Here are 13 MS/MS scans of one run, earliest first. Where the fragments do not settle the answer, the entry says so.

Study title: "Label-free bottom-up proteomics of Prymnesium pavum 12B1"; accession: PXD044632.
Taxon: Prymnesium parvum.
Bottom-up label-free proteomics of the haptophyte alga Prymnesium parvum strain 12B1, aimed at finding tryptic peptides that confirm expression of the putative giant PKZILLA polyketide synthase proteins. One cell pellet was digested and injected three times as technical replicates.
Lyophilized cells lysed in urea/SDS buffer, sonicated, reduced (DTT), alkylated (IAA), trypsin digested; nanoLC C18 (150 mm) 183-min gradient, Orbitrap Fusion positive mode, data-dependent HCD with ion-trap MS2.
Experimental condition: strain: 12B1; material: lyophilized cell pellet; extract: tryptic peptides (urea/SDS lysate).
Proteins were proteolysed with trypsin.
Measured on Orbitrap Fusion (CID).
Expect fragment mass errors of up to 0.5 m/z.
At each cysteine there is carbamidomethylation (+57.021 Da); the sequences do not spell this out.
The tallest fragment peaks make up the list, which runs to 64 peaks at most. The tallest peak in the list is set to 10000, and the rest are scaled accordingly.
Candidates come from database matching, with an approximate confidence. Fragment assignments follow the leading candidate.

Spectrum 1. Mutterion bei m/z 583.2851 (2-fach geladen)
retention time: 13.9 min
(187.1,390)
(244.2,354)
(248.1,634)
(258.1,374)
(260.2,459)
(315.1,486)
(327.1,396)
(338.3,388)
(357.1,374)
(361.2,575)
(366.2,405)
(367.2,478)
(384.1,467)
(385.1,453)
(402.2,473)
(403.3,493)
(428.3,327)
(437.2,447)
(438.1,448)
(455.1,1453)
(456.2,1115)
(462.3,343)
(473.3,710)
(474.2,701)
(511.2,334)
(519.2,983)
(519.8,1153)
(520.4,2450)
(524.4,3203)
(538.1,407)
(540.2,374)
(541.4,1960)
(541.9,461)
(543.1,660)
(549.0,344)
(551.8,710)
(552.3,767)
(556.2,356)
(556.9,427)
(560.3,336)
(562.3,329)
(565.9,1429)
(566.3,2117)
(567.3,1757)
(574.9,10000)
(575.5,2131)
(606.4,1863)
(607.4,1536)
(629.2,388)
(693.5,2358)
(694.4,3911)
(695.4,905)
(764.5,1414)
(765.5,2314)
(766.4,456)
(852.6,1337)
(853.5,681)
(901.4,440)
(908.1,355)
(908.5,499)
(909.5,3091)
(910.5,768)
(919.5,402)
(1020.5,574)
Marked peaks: no assignments
What it could be: no confident match

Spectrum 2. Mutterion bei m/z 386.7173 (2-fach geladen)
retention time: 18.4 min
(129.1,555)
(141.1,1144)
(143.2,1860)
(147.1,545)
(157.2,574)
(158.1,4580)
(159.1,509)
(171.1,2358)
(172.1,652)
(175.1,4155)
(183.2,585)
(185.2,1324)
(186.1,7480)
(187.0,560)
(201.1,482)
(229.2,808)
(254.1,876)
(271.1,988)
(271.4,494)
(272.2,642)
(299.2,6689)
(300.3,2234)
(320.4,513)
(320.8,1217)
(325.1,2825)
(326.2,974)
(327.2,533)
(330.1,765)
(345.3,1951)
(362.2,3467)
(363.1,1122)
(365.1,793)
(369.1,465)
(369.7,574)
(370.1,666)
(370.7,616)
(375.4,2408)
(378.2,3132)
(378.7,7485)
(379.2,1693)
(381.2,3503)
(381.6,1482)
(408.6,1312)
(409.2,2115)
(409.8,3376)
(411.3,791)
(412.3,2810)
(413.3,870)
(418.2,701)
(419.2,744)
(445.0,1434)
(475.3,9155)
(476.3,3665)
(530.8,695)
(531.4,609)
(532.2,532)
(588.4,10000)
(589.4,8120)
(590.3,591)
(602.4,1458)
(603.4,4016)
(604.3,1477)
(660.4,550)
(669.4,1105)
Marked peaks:
175.1 y1
345.3 y3
531.4 y5
588.4 y6
185.2 b2
299.2 b4
378.2 precursor-H2O²⁺
What it could be:
1) LAGGEGLR | fair, 65%
2) LALDNAR | speculative, 15%
3) ALNEAVR | speculative, 5%
More than one sequence is compatible with the scan.

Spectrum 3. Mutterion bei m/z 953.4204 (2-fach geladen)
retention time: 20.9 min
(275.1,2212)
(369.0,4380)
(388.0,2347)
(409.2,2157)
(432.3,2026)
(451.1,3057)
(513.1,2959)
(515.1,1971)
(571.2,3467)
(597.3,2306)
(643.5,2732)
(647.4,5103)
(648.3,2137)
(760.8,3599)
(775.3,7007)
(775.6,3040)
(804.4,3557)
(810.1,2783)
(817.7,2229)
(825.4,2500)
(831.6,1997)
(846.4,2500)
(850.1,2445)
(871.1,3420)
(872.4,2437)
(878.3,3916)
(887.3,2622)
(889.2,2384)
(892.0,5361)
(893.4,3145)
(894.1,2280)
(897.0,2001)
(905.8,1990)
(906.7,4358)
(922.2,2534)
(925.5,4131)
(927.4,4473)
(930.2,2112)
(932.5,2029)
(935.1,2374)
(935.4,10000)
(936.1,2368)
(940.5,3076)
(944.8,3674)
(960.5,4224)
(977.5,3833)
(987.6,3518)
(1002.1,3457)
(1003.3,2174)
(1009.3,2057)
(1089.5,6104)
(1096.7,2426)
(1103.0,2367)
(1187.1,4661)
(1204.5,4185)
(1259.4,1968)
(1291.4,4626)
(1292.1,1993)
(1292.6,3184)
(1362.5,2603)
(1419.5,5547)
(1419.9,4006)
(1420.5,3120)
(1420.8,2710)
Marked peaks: no assignments
What it could be: unknown

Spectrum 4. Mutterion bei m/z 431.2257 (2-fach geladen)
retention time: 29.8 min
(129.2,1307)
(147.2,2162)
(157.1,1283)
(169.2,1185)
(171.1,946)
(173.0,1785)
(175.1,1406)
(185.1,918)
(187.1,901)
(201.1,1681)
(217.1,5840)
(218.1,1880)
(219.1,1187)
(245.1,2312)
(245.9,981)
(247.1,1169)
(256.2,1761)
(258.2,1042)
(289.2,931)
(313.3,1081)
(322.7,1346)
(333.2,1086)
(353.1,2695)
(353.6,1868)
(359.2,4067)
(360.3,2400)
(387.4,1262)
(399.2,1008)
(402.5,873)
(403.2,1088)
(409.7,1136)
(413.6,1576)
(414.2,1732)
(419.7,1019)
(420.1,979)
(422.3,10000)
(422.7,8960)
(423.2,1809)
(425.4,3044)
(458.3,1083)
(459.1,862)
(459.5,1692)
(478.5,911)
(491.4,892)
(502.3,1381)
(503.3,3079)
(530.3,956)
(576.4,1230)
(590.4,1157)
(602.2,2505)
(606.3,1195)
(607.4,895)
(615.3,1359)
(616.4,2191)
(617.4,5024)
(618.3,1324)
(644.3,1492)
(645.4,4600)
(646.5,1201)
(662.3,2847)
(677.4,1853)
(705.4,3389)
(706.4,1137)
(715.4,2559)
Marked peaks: no assignments
What it could be: unidentified

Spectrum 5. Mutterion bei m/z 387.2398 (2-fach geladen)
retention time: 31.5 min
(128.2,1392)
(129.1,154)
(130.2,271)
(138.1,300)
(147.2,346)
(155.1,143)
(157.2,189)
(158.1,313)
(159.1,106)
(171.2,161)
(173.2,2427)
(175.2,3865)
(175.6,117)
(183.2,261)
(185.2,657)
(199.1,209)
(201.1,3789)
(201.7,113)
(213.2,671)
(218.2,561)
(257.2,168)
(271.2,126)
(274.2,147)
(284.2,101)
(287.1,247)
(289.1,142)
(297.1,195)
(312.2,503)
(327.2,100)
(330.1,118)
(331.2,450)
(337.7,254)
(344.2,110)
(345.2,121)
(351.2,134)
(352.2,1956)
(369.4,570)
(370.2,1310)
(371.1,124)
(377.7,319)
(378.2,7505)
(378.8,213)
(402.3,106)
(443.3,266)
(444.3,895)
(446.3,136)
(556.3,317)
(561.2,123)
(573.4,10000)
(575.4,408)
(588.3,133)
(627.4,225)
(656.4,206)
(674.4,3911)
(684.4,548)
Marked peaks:
147.2 y1
218.2 y2
331.2 y3
444.3 y4
573.4 y5
674.4 y6
337.7 y6²⁺
201.1 b2
443.3 b4
627.4 b6
130.2 y1-NH3
656.4 y6-H2O
183.2 b2-H2O
312.2 b3-H2O
173.2 a2
378.2 precursor-H2O²⁺
What it could be:
1) VTELIAK | tentative, 45%
2) VTEIIAK | tentative, 45%
These differ only by I and L, which have the same mass.

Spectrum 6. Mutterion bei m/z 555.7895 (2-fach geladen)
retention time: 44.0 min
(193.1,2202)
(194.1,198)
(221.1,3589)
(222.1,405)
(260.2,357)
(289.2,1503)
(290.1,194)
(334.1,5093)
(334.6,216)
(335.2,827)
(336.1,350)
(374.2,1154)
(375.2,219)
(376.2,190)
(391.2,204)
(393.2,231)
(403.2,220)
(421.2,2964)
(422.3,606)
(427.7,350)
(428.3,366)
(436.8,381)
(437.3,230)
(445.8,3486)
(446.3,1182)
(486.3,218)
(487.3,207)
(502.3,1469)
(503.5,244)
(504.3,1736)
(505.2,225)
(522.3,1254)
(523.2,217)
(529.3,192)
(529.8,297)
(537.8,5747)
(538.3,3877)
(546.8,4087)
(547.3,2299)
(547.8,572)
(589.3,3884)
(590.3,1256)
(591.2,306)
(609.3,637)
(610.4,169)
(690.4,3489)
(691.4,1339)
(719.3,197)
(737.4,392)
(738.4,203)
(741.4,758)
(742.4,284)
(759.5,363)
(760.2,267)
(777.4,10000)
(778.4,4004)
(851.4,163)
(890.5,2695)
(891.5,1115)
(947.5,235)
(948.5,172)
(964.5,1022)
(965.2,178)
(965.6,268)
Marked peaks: no assignments
What it could be: no confident match

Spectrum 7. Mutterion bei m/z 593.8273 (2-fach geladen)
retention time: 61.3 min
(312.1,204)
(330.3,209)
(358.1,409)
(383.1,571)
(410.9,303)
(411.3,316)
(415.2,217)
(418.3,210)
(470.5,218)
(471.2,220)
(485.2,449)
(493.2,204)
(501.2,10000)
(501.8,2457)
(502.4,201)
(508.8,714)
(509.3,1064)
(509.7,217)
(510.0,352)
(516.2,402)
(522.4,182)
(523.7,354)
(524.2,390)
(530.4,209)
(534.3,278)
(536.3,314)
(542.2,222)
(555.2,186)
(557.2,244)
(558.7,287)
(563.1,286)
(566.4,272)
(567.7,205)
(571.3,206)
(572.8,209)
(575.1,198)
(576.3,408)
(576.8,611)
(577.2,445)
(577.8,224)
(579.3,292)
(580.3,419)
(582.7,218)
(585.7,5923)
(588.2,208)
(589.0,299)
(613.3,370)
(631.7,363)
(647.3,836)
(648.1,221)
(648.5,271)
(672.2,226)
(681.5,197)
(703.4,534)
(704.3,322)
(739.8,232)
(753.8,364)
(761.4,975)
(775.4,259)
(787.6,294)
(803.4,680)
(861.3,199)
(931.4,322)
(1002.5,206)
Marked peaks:
585.7 precursor-NH3²⁺
What it could be:
1) AANSKLSAPATR | speculative, 25%
2) RVRQACGALR | speculative, 20%
3) none of these | tentative, 55%
More than one sequence is compatible with the scan.

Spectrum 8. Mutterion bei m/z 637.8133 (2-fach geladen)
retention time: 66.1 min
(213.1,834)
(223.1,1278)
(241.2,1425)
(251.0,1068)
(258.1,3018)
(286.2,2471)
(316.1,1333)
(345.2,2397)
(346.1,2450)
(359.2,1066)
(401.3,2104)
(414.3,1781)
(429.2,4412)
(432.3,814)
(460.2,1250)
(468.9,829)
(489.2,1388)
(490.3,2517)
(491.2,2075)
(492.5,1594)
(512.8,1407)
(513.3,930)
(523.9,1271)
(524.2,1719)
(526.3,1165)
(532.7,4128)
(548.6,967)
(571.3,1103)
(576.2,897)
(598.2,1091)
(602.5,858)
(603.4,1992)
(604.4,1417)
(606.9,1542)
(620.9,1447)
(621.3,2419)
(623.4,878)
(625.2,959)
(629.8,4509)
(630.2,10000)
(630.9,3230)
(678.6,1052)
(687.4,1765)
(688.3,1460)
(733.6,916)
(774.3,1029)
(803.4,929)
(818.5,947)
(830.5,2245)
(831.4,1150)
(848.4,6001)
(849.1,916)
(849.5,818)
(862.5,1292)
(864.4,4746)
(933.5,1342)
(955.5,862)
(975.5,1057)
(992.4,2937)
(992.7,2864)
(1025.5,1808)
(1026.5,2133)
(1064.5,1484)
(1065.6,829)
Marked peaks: no assignments
What it could be: no confident match

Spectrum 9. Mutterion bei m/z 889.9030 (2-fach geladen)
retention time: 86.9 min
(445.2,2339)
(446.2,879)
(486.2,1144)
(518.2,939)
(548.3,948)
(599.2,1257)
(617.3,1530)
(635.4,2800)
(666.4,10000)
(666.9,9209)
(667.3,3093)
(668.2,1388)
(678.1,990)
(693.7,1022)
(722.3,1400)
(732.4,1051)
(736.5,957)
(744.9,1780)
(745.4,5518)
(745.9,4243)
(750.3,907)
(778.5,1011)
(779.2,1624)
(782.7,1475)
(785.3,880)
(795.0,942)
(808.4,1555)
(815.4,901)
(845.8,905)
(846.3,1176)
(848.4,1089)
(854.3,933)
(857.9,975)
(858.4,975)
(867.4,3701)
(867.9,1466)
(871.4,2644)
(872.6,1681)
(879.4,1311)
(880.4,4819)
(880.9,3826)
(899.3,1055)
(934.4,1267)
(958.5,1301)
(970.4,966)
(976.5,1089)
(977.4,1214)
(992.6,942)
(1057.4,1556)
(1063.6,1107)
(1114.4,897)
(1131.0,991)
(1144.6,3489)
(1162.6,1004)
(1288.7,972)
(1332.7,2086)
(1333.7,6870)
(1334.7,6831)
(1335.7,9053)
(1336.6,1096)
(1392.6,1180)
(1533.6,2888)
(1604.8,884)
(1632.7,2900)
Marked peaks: no assignments
What it could be: unknown

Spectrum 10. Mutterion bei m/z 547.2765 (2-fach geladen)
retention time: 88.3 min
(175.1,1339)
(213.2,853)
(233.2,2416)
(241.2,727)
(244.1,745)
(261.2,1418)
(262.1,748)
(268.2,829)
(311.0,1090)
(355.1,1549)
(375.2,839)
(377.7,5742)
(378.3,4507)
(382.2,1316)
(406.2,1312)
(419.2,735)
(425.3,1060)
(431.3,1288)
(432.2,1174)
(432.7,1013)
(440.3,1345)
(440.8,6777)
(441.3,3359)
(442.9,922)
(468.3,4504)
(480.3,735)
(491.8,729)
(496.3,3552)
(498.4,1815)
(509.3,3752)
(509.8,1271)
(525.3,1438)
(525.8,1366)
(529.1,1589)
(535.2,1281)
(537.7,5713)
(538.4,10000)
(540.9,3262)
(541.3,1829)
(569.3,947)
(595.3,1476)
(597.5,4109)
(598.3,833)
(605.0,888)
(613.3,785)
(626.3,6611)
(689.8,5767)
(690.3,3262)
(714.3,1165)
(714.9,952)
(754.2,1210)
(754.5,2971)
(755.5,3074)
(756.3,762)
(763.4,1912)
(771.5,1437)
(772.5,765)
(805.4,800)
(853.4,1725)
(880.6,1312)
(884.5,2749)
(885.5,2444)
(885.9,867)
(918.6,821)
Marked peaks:
175.1 y1
597.5 y5
491.8 y8²⁺
268.2 b2
480.3 b4-NH3
538.4 precursor-H2O²⁺
598.3 y5 iso1
What it could be:
1) [Gln->pyro-Glu]-QRTQAFGFR | tentative, 60%
2) none of these | tentative, 40%

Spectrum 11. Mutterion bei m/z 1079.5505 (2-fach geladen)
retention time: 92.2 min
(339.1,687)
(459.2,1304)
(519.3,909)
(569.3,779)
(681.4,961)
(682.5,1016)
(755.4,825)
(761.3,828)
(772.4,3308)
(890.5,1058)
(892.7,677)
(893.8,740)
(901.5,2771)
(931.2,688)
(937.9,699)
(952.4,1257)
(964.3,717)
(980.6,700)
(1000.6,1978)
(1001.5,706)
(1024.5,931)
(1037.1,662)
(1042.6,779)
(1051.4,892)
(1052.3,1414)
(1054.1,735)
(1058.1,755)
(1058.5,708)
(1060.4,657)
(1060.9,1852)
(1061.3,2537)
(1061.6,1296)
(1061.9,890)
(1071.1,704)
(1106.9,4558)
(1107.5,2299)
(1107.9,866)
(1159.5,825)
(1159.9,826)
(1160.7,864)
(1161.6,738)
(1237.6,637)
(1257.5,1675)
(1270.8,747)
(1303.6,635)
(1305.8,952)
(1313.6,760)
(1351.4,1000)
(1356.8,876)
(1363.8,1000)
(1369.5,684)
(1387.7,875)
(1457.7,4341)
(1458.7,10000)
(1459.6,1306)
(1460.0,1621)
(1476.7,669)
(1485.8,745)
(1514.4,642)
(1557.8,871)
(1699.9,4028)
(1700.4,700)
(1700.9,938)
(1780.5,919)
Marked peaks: no assignments
What it could be: not identified

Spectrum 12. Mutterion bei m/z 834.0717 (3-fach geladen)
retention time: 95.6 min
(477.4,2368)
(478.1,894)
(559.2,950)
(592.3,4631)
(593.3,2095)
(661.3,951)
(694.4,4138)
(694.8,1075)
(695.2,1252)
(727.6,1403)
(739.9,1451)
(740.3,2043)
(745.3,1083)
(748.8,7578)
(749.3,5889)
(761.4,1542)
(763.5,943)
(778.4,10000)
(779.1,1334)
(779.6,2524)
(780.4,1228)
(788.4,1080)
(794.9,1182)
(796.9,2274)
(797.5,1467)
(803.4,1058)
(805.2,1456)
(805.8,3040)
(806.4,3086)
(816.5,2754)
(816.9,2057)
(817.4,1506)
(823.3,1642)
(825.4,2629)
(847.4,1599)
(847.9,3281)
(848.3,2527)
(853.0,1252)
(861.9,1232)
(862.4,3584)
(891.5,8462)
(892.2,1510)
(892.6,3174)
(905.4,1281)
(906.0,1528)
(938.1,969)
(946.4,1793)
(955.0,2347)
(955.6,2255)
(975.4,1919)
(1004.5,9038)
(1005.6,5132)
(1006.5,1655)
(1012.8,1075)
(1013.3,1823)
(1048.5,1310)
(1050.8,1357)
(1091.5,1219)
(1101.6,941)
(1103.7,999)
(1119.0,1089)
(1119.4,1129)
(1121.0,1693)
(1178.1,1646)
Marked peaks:
477.4 y4
592.3 y5
778.4 y6
891.5 y7
1004.5 y8
1103.7 y9
803.4 y14²⁺
694.4 b6
748.8 b14²⁺
805.8 b15²⁺
862.4 b16²⁺
955.0 b17²⁺
1012.8 b18²⁺
1048.5 b19²⁺
593.3 y5 iso1
1005.6 y8 iso1
What it could be:
1) NSEHLITTDQSGNVILWDAMQK | firm, 98%
Precursor error: -5.2 ppm

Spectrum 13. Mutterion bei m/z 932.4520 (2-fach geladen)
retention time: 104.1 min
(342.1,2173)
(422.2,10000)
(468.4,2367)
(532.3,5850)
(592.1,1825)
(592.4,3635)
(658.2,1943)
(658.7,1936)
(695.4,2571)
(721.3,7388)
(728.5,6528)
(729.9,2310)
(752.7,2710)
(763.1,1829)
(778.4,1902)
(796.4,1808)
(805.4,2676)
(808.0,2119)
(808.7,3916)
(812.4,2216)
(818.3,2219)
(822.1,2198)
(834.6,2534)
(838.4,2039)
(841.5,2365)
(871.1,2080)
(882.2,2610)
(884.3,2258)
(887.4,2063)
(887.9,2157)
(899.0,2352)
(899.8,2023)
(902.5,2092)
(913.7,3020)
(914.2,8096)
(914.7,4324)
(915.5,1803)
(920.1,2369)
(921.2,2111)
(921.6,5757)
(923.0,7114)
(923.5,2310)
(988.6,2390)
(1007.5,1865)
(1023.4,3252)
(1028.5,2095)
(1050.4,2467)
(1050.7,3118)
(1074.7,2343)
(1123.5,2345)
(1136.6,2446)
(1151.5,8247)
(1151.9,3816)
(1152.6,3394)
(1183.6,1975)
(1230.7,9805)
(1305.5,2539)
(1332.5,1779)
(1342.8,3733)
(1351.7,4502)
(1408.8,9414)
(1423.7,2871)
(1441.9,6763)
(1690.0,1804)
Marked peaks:
532.3 y4
728.5 y6
841.5 y7
1230.7 y10
1023.4 b9
1136.6 b10
1332.5 b12
1690.0 b15
923.0 precursor-H2O²⁺
What it could be:
1) NNASCSPEYLPVPLFR | fair, 80%
2) none of these | speculative, 20%